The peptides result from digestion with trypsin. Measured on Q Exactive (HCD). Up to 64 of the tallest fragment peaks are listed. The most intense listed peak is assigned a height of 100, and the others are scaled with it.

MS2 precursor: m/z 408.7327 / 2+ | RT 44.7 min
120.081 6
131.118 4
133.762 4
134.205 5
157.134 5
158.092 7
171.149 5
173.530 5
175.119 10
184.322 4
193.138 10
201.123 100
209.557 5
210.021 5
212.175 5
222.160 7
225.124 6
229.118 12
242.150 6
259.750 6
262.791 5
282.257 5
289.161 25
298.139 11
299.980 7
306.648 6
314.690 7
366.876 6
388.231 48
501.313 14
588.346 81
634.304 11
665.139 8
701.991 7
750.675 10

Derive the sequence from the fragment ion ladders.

The neutral mass calculated from the precursor m/z 408.7327 and charge 2+ is 815.451 Da.

y ladder, starting at 19.018 for water plus a proton, read from the C-terminus:
y1 175.119: +156.101 = R
y 289.161: +114.042 = a gap consistent with N, or G + G
y 388.231: +99.070 = V
y 501.313: +113.082 = L/I
y 588.346: +87.033 = S
Delta (MH+ - last y): 228.11 = possibly D + L/I, or E + V, or M + P

So far the sequence reads {228.11}SLV{114.042}R, with masses in place of the unread parts. L is written for L/I.

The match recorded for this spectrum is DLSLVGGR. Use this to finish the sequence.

The gap of 228.11 is DL, calculated 228.111.
The gap of 114.042 is GG, calculated 114.043.
Its calculated mass is 815.450 Da, and the precursor gives 815.451.

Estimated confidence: almost certain
Labelled peaks: 175.119: y1+, 289.161: y3+, 388.231: y4+, 501.313: y5+, 588.346: y6+, 229.118: b2+, 158.092: y1-NH3+, 298.139: b3-H2O+, 201.123: a2+